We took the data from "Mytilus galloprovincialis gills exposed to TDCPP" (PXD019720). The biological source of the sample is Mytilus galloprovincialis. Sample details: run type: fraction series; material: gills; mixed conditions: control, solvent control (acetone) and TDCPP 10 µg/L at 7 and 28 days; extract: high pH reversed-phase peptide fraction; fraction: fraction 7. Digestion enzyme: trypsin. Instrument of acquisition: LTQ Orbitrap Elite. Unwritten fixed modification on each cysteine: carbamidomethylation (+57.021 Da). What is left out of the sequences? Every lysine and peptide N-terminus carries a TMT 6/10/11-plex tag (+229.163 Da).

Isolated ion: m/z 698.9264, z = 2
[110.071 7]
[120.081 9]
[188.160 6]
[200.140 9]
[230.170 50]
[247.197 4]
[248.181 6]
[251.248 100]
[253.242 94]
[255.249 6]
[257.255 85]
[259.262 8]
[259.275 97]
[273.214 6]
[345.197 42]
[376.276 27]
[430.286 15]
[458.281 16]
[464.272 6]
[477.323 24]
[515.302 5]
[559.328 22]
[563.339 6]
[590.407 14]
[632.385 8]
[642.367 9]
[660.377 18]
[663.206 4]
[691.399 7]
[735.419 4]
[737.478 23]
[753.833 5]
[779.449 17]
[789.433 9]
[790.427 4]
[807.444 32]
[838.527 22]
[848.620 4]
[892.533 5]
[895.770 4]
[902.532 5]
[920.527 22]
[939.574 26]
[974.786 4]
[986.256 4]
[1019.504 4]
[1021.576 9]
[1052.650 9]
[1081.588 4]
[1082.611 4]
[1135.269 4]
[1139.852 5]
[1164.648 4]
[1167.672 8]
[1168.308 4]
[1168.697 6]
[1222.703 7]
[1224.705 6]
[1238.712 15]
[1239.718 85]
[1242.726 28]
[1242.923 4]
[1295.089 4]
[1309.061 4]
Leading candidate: DITTFLTK
Probability: 99%
Explained intensity: 39%; Measured neutral mass: 1395.838 Da
Peak annotations: 376.276 [y1]; 477.323 [y2]; 590.407 [y3]; 737.478 [y4]; 838.527 [y5]; 939.574 [y6]; 1052.650 [y7]; 345.197 [b1]; 458.281 [b2]; 559.328 [b3]; 660.377 [b4]; 807.444 [b5]; 920.527 [b6]; 1021.576 [b7]; 642.367 [b4-H2O]; 789.433 [b5-H2O]; 430.286 [a2]; 632.385 [a4]; 779.449 [a5]; 892.533 [a6]; 120.081 [F immonium]; 230.170 [intact tag]